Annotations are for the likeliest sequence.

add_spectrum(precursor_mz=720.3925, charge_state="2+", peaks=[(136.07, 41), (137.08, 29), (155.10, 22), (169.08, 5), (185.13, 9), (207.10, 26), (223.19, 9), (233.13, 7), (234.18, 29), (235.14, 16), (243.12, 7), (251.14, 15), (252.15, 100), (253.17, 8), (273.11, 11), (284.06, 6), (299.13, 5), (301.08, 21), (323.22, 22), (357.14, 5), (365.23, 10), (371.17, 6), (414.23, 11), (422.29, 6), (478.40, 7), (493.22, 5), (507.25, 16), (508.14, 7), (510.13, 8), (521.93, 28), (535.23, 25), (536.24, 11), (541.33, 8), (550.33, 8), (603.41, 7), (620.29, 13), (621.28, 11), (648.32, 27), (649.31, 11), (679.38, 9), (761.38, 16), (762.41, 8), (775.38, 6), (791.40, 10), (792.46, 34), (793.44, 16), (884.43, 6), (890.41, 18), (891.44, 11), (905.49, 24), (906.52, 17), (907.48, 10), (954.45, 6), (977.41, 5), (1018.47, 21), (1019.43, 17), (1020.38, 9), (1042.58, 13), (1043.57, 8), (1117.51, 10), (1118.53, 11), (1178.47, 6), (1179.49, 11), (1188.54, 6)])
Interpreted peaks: y1 (155.10) | y2 (252.15) | y3 (323.22) | y4 (422.29) | y5 (550.33) | y6 (679.38) | y7 (792.46) | y8 (905.49) | y9 (1042.58) | y9^2 (521.93) | y10^2 (603.41) | b4 (535.23) | b5 (648.32) | b6 (761.38) | b7 (890.41) | b8 (1018.47) | b9 (1117.51) | b10 (1188.54) | y2-H2O (234.18) | y7-NH3 (775.38) | a2 (207.10) | a4 (507.25) | a5 (620.29) | immonium Y (136.07) | b4 isotope (536.24) | b5 isotope (649.31) | b6 isotope (762.41) | y7 isotope (793.44) | b7 isotope (891.44) | y8 isotope (906.52) | b8 isotope (1019.43) | y9 isotope (1043.57)
Sequence: AYYHLLEQVAPK(+8)
Match confidence: 0.99
PTMs: a heavy SILAC label on K12
Elemental formula: C62[13C]6H102N14[15N]2O18
Monoisotopic mass: 1438.7700 Da
Precursor error: +0.3 ppm
Explained intensity: 68%
Source protein: Plastin-2 (LCP1, P13796)
Protein positions: 298-309
Precursor neutral mass: 1438.770 Da
Stretches of unproven order: A1-Y2

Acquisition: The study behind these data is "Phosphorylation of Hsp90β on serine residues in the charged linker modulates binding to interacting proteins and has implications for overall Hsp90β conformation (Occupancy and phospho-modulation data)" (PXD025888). The biological material was derived from Homo sapiens. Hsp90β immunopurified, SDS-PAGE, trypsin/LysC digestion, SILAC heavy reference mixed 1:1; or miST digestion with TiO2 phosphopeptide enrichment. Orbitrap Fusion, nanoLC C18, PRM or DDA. The spectra were recorded on Orbitrap Fusion. MS2 resolution: low (0.5 m/z tolerance).